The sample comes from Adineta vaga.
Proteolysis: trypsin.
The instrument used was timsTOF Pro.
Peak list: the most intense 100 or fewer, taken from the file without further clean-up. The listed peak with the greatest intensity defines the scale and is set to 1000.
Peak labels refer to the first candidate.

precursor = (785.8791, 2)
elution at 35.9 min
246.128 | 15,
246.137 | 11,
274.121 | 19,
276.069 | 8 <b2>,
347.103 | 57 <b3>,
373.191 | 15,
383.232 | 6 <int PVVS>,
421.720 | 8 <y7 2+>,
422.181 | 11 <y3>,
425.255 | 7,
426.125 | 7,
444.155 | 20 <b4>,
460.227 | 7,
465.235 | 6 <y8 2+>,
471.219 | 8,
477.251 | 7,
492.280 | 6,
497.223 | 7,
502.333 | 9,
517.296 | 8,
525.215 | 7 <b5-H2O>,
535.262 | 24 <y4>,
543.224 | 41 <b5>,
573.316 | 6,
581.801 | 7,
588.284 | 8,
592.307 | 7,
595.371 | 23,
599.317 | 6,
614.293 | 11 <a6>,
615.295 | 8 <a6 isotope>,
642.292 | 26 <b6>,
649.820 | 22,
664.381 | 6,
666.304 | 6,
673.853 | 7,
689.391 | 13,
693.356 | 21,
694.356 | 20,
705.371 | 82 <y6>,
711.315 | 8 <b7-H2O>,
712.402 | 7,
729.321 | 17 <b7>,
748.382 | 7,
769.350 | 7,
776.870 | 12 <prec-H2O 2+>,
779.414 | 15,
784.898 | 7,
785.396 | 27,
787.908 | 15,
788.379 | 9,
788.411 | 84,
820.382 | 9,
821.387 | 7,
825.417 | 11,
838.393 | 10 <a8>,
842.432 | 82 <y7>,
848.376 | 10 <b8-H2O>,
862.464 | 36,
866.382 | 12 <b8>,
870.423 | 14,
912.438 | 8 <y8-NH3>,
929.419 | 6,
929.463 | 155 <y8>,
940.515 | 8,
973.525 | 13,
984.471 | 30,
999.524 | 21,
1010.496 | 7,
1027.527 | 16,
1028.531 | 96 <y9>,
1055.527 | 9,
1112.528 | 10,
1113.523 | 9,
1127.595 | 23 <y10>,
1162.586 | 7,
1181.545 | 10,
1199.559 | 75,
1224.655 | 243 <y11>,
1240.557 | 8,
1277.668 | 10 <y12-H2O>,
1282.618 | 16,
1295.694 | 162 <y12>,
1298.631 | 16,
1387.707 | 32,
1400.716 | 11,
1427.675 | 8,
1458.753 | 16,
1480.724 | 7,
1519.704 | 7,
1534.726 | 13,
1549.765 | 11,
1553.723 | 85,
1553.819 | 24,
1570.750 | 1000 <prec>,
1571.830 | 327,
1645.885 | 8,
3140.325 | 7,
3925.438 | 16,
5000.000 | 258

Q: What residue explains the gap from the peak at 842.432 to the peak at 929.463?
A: Delta = 87.031; match: serine (S) (residue mass 87.032).

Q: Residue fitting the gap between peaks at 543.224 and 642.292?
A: Taking the difference yields 99.068, in agreement with valine (V), residue mass 99.068.

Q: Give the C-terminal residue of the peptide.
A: Arginine (R)

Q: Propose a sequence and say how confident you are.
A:
  C(cam)DAPVVSHGLLC(cam)SR, probability 0.99

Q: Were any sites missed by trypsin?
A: No site was missed.